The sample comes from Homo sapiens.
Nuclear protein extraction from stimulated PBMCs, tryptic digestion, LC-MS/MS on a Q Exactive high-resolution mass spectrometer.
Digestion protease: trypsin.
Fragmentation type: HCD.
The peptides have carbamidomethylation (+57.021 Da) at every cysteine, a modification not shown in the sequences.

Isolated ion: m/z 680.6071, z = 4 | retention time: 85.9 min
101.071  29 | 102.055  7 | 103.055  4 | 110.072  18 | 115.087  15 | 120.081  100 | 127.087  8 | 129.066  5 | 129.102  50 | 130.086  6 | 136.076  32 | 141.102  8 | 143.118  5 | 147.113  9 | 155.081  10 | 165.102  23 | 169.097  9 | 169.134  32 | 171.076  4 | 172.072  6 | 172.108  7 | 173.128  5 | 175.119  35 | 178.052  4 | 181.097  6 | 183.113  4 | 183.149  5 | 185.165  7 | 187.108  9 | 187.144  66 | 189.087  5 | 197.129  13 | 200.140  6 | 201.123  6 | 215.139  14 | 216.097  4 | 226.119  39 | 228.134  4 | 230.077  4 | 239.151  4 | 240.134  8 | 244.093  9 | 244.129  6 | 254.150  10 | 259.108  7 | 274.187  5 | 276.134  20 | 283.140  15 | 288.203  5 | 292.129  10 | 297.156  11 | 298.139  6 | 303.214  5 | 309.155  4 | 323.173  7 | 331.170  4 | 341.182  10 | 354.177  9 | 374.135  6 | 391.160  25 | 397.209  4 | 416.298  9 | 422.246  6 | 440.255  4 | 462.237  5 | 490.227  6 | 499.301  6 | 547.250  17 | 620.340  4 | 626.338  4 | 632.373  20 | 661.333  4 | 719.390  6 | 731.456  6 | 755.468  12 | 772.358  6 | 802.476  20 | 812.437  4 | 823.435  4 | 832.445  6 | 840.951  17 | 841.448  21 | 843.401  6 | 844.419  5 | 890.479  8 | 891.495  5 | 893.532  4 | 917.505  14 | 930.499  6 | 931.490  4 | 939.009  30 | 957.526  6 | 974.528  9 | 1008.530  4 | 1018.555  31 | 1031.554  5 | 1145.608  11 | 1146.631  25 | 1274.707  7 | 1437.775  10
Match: FQDVGPQAPVGSVYQKTN(+0.98)AVSEIKR
P(correct): 99%
Alternatives: none
Mods: deamidation on N18 | Chemical formula: C120H191N33O39 | Precursor mass error: +0.6 ppm | Cleavages seen: 18 of 24 | Organism: Homo sapiens | Measured neutral mass: 2718.399 Da
Ions assigned: 101.071 [Imm-Q], 102.055 [Imm-E], 120.081 [Imm-F], 127.087 [internal-GP-CO], 136.076 [Imm-Y], 141.102 [internal-AP-CO], 155.081 [internal-GP], 169.097 [internal-AP], 169.134 [internal-PV-CO], 175.119 [y1], 187.108 [internal-SV], 197.129 [internal-PV], 200.140 [y3-NH3++], 216.097 [internal-QD-CO], 226.119 [internal-PQ], 244.093 [internal-QD], 244.129 [internal-VGS], 254.150 [internal-VGP], 259.108 [b2-NH3], 276.134 [b2], 283.140 [internal-GPQ], 292.129 [internal-YQ], 297.156 [internal-PQA], 303.214 [y2], 341.182 [internal-PVGS], 354.177 [internal-GPQA], 374.135 [b3-NH3], 391.160 [b3], 416.298 [y3], 462.237 [a4], 490.227 [b4], 547.250 [b5], 626.338 [y17+++], 632.373 [y5], 719.390 [y12++], 772.358 [b7], 802.476 [y7], 812.437 [y14++], 832.445 [y15-NH3++], 840.951 [y15++], 841.448 [y15++ isotope], 843.401 [b8], 890.479 [y16++], 917.505 [y8], 930.499 [y17-NH3++], 939.009 [y17++], 974.528 [y18++], 1018.555 [y9], 1274.707 [y11], 1437.775 [y12]